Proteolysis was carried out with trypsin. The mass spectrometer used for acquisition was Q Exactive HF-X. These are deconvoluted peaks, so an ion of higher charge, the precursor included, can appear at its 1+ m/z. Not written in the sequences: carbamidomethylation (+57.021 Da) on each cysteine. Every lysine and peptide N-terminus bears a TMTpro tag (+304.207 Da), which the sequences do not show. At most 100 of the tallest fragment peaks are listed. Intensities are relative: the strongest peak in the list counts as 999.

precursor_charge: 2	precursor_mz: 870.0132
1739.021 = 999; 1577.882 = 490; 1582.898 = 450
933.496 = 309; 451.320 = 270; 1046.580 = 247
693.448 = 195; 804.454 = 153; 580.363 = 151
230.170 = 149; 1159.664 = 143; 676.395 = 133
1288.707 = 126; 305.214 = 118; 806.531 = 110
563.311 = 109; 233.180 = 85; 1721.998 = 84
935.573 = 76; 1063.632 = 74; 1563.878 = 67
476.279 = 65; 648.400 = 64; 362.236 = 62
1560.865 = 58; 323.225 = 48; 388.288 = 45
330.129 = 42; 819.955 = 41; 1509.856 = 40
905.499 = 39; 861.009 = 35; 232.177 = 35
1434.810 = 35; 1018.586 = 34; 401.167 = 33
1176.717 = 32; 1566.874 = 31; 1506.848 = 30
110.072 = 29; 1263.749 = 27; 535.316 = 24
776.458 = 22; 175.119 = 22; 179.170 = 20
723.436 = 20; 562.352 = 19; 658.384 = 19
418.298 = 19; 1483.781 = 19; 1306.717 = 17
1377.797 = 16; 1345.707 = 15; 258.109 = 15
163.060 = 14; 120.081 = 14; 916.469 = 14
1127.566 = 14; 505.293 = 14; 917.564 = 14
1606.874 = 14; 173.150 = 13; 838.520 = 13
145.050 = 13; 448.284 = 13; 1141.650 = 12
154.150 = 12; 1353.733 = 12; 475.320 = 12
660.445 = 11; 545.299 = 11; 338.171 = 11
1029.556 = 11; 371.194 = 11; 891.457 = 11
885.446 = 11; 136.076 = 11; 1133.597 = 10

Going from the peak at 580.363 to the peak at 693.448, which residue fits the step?
Gap of 113.085 observed, consistent with residue mass 113.084 for leucine or isoleucine (L/I).

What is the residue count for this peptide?
Number of residues: 10.

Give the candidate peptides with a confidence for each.
GNSLQEILEK (confidence 0.99)

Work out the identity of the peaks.
- 258.109: QE internal
- 305.214: whole tag
- 362.236: b1
- 371.194: LQE internal
- 448.284: a2
- 451.320: y1
- 476.279: b2
- 535.316: a3
- 545.299: b3-H2O
- 562.352: y2-H2O
- 563.311: b3
- 580.363: y2
- 648.400: a4
- 658.384: b4-H2O
- 676.395: b4
- 693.448: y3
- 776.458: a5
- 804.454: b5
- 806.531: y4
- 861.009: prec-H2O^2
- 905.499: a6
- 916.469: b6-NH3
- 917.564: y5-H2O
- 933.496: b6
- 935.573: y5
- 1018.586: a7
- 1029.556: b7-NH3
- 1046.580: b7
- 1063.632: y6
- 1141.650: b8-H2O
- 1159.664: b8
- 1176.717: y7
- 1263.749: y8
- 1288.707: b9
- 1377.797: y9
- 1739.021: prec

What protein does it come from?
Vigilin (HDLBP, A0A9F3W0T1), residues 313 to 322.

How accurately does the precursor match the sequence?
Error in ppm: -0.2 (calculated m/z 870.0134).